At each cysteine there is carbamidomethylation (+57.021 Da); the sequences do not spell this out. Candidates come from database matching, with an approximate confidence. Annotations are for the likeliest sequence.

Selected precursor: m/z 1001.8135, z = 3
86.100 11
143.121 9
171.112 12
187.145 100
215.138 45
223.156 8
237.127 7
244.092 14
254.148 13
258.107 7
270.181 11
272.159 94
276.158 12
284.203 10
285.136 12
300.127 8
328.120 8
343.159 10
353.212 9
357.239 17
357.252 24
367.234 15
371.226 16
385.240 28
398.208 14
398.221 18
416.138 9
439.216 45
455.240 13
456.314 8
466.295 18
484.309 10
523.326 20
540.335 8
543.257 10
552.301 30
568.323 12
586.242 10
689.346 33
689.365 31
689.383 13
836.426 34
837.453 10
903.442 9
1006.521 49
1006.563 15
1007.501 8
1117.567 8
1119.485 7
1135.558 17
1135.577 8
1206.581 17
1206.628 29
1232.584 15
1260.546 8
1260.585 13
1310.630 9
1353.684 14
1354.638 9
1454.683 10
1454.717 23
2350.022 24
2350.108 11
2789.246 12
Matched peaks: internal IG at 171.112, a2 at 187.145, b2 at 215.138, internal DQ at 244.092, b3-H2O at 254.148, internal AEG at 258.107, internal GLV at 270.181, b3 at 272.159, y2 at 276.158, internal GLGD at 343.159, b4-H2O at 367.234, b4 at 385.240, internal GDQD at 416.138, y3 at 439.216, internal GIFH at 455.240, a5 at 456.314, b5-H2O at 466.295, b5 at 484.309, b6-H2O at 523.326, internal HIYE at 543.257, y4 at 552.301, y5 at 689.365, y6 at 836.426, y8 at 1006.521, y9-H2O at 1117.567, y9 at 1135.577, y10 at 1206.628, y22²⁺ at 1260.585, y11 at 1353.684, y12 at 1454.717, y20 at 2350.022
Leading candidate: TIGLVGLGDQDTYSETFAEGIFHIYEK
Assignment confidence: 0.99
Mods: none | Calculated monoisotopic mass: 3002.4549 Da | Precursor error: -12.1 ppm | Matched intensity: 65% | Bonds covered: 15 of 26 | Protein: Flavodoxin (fldA, O25776) | Species: Helicobacter pylori | Order not shown by the fragments: T1-I2, G6-L7, G8-E15, G20-I21, E26-K27

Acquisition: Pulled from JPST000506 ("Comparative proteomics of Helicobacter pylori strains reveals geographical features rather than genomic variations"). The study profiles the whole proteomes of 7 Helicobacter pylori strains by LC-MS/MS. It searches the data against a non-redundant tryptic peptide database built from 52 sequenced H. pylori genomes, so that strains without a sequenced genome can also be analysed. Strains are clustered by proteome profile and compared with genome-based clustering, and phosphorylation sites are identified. Sample details: organism: Helicobacter pylori. The proteins were cleaved with trypsin.